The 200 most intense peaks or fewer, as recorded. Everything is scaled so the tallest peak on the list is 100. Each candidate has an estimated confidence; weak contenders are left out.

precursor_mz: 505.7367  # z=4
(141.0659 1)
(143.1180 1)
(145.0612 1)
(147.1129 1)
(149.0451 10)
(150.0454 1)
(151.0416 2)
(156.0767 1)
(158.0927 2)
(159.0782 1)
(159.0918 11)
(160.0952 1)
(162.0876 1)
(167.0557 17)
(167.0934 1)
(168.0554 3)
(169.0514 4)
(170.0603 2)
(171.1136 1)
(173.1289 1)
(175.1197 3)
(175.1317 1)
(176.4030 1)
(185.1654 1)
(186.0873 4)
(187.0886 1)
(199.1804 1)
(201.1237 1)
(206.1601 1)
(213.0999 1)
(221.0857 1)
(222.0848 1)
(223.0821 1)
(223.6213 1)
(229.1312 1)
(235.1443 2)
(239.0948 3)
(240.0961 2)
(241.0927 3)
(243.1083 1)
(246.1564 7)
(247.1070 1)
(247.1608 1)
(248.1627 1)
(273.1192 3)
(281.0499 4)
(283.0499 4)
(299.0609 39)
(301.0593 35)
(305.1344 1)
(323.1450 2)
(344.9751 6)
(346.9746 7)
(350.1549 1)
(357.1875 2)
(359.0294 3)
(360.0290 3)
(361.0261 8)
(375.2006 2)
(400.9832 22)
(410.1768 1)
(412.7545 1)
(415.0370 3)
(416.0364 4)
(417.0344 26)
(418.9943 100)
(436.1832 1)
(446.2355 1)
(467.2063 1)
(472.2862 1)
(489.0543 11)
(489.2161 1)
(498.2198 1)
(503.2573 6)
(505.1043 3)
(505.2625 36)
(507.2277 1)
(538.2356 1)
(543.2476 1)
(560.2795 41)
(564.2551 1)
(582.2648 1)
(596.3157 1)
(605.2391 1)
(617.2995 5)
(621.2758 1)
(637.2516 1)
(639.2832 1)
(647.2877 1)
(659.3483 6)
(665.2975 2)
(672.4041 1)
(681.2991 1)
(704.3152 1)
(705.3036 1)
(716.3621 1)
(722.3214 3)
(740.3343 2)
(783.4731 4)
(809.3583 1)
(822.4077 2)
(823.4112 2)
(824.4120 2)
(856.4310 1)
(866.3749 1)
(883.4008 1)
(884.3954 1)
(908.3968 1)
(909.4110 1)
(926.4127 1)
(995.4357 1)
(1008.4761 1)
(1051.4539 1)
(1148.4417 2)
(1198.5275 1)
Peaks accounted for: 175.1197 y1+ +R, 246.1564 y2+ +A, 375.2006 y3+ +E, 446.2355 y4+ +A, 223.6213 y4++, 503.2573 y5+ +G, 560.2795 y6+ +G, 659.3483 y7+ +V, 822.4077 y8+ +Y, 186.0873 b2+ +NA, 538.2356 b5+ +H(+57.02)SA, 639.2832 b6+ +T, 740.3343 b7+ +T, 926.4127 b8+ +W, 1198.5275 b11+ +SGQ, 681.2991 b12++ +Y, 229.1312 y2-NH3+, 357.1875 y3-H2O+, 543.2476 y6-NH3+, 621.2758 b6-H2O+, 722.3214 b7-H2O+, 908.3968 b8-H2O+, 995.4357 b9-H2O+, 498.2198 b9-H2O++, 158.0927 a2+, 273.1192 int(SGQ), 436.1832 int(SGQY), 159.0918 immonium W, 160.0952 immonium W iso1, 187.0886 b2+ iso1, 247.1608 y2+ iso1, 823.4112 y8+ iso1
Best match: NAH(+57.02)SATTWSGQYVGGAEAR - 40% or (+57.02)-NAHSATTWSGQYVGGAEAR - 15%

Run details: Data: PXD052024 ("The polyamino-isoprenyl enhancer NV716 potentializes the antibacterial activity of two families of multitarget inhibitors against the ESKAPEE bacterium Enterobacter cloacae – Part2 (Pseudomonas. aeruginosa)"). organism=Pseudomonas aeruginosa BWHPSA046. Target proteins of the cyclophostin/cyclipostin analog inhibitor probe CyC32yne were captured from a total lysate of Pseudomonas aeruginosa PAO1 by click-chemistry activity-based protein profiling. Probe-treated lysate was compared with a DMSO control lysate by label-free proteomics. Experimental condition: strain: PAO1; material: total cell lysate; extract: streptavidin enrichment of desthiobiotin-clicked proteins. Enzyme used for proteolysis: trypsin. Instrument used: Q Exactive Plus. Processing: isotope clusters collapsed and converted to charge 1; other peaks left as measured.